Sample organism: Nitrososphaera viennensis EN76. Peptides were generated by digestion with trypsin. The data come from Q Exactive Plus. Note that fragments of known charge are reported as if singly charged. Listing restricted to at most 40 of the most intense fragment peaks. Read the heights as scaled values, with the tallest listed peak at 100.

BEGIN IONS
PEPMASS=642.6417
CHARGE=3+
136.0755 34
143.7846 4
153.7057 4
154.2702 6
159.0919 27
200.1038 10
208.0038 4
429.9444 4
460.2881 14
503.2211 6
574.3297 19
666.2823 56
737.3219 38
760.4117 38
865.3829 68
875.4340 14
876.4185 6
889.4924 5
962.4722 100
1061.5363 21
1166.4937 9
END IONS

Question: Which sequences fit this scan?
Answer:
#1 RSDGSYAQVSDWNATLR - confident

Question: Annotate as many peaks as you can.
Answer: Imm-Y (136.0755); Imm-W (159.0919); internal AQ (200.1038); y4 (460.2881); b5 (503.2211); y5 (574.3297); b6 (666.2823); b7 (737.3219); y6 (760.4117); b8 (865.3829); y7 (875.4340); y8 (962.4722); y9 (1061.5363); b11 (1166.4937)

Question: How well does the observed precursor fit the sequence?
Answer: Computed m/z 642.6415, giving +0.3 ppm error.